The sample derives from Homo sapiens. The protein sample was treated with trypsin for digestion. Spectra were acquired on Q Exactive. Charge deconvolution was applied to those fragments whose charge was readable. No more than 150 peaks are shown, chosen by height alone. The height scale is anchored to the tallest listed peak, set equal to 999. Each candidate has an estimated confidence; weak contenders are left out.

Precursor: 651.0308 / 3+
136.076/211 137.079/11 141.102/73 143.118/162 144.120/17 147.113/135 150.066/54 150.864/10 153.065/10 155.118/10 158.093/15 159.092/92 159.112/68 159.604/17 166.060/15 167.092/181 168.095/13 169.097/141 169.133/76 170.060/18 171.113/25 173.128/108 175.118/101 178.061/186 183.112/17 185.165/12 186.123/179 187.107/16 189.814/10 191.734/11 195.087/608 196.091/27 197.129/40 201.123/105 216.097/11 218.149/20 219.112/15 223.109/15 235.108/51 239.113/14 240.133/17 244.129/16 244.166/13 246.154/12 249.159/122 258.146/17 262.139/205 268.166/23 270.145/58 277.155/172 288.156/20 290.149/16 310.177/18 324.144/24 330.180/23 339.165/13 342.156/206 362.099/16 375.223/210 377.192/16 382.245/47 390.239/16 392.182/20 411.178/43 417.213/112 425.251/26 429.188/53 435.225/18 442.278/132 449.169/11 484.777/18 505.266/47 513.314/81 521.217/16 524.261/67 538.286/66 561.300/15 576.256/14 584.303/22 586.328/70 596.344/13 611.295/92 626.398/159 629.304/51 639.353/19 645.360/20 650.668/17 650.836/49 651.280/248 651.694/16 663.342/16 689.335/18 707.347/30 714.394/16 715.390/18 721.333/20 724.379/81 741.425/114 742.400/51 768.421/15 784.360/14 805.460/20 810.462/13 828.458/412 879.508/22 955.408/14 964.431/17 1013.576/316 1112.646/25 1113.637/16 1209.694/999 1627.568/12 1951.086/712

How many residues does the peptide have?
Length: 18 residues.

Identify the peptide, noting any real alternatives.
GHFSISIPVK[Carbamidomethyl]SDIAPVAR (fairly high)

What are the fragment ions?
1209.694 = y11, 1951.086 = precursor, 195.087 = b2, 828.458 = y8, 1013.576 = y9, 342.156 = b3, 167.092 = a2, 143.118 = internal VA-CO, 626.398 = y6, 169.097 = internal AP, 442.278 = y4, 741.425 = y7, 173.128 = internal SI-CO, 201.123 = internal SI, 175.118 = y1, 611.295 = b6-H2O, 513.314 = y5, 724.379 = b7-H2O, 169.133 = internal PV-CO, 141.102 = internal AP-CO, 524.261 = b5-H2O, 270.145 = internal SIS-H2O, 429.188 = b4, 629.304 = b6, 235.108 = internal FS, 382.245 = internal PVK[Carbamidomethyl], 411.178 = b4-H2O, 197.129 = internal PV, 196.091 = b2 iso1, 425.251 = y4-NH3, 1112.646 = y10, 171.113 = internal VA, 324.144 = b3-H2O, 268.166 = internal APV, 584.303 = internal PVK[Carbamidomethyl]SD, 645.360 = precursor-NH3+++, 805.460 = y15++, 288.156 = internal SIS, 435.225 = internal FSIS, 183.112 = internal SI-H2O, 144.120 = internal VA-CO iso1, 663.342 = b12++, 158.093 = y1-NH3, 596.344 = y11-H2O++, 168.095 = a2 iso1, 246.154 = y2

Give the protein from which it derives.
Alpha-2-macroglobulin (A2M, P01023), residues 522 to 539.

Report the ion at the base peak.
The peak at m/z 1209.694 comes from y11, that is, the last 11 residues (PVKSDIAPVAR), charge 1+.

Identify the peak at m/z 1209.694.
The ion at m/z 1209.694 is y11, corresponding to the last 11 residues (PVKSDIAPVAR), charge 1+.

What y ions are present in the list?
y1, y2, y4, y5, y6, y7, y8, y9, y10, y11 and y15.